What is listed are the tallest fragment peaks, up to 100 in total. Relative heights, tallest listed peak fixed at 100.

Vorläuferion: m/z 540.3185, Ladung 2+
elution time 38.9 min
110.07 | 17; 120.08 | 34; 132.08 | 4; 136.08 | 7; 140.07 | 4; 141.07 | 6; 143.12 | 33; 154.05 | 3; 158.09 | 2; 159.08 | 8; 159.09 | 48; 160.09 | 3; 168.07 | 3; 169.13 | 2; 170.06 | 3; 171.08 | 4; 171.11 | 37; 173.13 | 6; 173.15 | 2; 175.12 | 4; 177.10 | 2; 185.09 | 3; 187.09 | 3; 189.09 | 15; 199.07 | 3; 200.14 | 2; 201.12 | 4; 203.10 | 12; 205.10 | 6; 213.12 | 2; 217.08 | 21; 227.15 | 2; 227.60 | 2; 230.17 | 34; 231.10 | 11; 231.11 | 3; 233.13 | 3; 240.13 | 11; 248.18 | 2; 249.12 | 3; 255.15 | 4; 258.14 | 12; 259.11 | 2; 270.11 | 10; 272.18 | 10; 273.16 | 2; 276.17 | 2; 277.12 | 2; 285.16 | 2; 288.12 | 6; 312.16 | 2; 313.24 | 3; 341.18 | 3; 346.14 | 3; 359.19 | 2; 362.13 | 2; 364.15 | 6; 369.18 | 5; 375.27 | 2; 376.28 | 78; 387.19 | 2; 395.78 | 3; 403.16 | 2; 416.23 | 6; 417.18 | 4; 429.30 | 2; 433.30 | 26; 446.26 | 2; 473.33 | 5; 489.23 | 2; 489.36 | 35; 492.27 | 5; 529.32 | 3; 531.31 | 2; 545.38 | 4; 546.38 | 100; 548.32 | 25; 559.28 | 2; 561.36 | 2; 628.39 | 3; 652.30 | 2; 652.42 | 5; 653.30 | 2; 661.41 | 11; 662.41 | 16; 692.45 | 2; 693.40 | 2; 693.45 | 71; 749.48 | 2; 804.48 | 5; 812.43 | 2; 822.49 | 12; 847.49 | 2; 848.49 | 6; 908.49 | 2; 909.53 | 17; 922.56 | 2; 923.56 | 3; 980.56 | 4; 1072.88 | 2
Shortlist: {"VASEFGLK(tmt)": 0.99}
Mods: a TMT 6/10/11-plex tag on K8 | Elemental formula: C47[13C]4H83N10[15N]O14 | Calculated monoisotopic mass: 1078.6226 Da | Error: -0.1 ppm | Bonds covered: 7 of 7 | Source protein: Cystathionine gamma-lyase (Cth, Q8VCN5) | Species: Mus musculus | Measured neutral mass: 1078.622 Da
Annotation:
376.28 → y1
489.36 → y2
546.38 → y3
693.45 → y4
822.49 → y5
909.53 → y6
980.56 → y7
171.11 → b2
258.14 → b3
387.19 → b4
804.48 → y5-H2O
446.26 → y6-H2O²⁺
240.13 → b3-H2O
369.18 → b4-H2O
143.12 → a2
359.19 → a4
531.31 → precursor-H2O²⁺
141.07 → int AS-H2O
159.08 → int AS
177.10 → int FG-CO
189.09 → int SE-CO
199.07 → int SE-H2O
205.10 → int FG
217.08 → int SE
249.12 → int EF-CO
259.11 → int EF-H2O
270.11 → int ASE-H2O
277.12 → int EF
288.12 → int ASE
346.14 → int SEF-H2O
364.15 → int SEF
120.08 → immonium F
230.17 → tag ion

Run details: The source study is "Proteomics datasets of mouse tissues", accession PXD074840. The specimen is from Mus musculus. Sample conditions: strain: C57BL/6N; sex: male and female mixed in TMT set. The peptides result from digestion with trypsin. Instrument used: Orbitrap Exploris 240. Fragmentation used: HCD.